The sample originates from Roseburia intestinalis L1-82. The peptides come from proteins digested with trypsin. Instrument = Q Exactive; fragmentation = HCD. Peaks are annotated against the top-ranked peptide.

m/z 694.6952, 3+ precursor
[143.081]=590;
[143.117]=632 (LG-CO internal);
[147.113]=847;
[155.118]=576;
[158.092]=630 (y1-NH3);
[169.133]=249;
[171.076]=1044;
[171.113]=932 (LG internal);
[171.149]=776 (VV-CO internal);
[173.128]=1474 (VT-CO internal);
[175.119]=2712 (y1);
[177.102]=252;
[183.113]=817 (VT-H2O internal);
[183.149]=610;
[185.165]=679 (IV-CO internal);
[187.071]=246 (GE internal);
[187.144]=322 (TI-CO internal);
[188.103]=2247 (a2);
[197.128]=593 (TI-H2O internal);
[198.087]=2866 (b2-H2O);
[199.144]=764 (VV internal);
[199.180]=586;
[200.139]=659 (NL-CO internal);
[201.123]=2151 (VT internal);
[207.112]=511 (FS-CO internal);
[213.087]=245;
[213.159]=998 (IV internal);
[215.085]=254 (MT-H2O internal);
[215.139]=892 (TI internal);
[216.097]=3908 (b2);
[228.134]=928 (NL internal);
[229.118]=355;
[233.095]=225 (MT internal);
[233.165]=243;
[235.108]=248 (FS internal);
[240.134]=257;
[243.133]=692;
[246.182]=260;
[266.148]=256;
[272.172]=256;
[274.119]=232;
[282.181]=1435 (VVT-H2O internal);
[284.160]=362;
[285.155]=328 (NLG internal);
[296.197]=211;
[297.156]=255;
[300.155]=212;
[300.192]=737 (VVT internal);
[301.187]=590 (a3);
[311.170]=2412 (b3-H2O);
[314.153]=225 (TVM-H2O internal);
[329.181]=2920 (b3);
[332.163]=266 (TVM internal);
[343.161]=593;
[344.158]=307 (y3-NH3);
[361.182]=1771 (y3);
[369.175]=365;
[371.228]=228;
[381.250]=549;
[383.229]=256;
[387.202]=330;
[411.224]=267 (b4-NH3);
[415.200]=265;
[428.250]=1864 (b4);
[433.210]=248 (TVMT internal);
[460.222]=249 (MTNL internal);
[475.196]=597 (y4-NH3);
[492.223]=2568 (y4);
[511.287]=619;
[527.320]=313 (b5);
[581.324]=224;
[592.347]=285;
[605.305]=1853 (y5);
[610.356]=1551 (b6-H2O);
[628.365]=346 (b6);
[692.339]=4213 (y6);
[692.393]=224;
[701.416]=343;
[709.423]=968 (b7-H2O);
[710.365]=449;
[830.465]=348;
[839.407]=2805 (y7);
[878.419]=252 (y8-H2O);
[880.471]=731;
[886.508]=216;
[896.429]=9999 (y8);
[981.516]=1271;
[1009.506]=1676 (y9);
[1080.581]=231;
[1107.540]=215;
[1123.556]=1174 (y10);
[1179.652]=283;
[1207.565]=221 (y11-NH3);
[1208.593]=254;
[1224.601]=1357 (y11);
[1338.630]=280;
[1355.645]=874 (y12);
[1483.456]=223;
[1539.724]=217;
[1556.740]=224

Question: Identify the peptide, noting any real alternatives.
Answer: NTIVVTVMTNLGFSLMGER
Chance of being right: 99%
Lower-ranked matches: none found

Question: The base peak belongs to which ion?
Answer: The peak at m/z 896.429 is assigned to y8, which represents the last 8 residues (GFSLMGER), charge 1+.

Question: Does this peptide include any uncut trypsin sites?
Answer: None were missed.

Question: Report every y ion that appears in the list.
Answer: y1, y3, y4, y5, y6, y7, y8, y9, y10, y11 and y12.

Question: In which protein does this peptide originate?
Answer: Phosphoglucosamine mutase (glmM, C7G9K4), residues 279 to 297.